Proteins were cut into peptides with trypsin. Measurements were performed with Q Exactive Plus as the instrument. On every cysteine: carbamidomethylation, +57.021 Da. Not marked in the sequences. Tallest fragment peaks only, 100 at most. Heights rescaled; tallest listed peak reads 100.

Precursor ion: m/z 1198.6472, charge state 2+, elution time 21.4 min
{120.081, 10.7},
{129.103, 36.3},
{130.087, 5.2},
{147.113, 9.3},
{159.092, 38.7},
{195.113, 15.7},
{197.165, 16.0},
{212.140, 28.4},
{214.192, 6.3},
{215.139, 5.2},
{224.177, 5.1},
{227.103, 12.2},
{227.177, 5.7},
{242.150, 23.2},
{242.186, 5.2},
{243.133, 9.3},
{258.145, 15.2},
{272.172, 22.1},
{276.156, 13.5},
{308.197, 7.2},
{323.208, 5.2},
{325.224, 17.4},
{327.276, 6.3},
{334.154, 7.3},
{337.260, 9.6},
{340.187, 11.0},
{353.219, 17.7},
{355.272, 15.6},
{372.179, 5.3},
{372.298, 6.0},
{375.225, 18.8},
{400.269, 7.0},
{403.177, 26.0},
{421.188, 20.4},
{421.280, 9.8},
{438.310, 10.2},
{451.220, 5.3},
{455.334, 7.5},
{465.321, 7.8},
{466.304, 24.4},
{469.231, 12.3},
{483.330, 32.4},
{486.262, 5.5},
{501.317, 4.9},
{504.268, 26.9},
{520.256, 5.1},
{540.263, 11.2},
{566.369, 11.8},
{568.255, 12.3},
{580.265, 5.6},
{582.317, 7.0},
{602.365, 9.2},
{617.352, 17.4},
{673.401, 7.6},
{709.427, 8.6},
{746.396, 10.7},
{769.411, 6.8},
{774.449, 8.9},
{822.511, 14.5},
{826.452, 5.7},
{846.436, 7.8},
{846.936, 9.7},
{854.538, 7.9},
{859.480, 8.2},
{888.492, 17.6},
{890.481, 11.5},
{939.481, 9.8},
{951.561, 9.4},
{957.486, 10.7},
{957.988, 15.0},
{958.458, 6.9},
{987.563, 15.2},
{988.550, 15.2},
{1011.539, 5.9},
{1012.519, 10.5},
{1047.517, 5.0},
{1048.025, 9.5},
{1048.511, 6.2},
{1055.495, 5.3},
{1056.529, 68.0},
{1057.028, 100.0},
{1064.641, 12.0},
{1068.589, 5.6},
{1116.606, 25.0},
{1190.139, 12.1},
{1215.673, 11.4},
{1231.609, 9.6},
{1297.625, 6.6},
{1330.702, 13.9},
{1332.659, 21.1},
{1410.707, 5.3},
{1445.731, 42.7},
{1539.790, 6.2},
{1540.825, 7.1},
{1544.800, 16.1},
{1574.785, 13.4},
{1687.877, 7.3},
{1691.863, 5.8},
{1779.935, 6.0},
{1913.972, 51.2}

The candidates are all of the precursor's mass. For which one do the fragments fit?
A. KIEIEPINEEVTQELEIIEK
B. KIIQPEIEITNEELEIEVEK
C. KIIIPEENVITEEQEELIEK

B
Tally of matched b and y ions: 4 for A, 25 for B and 4 for C.

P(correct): 99%
Ion assignments:
y1-H2O	129.10
y1-NH3	130.09
y1	147.11
a2	214.19
b2-H2O	224.18
b2	242.19
y2-H2O	258.15
y2	276.16
a3	327.28
b3-H2O	337.26
internal PEI	340.19
b3	355.27
internal EIE	372.18
y3	375.23
a4	455.33
b4-H2O	465.32
b4-NH3	466.30
internal PEIE	469.23
b4	483.33
y4-H2O	486.26
y4	504.27
internal PEIEI	582.32
y5	617.35
b6	709.43
y6	746.40
b13(2+)	769.41
b7	822.51
y7	859.48
b15(2+)	890.48
b8	951.56
y16(2+)	957.49
y16(2+)+i	957.99
b17(2+)	1011.54
y17-H2O(2+)	1012.52
b9	1064.64
precursor-NH3(2+)	1190.14
y10	1231.61
y11	1332.66
y12	1445.73
y13	1574.79
y14	1687.88
b15	1779.94
y16	1913.97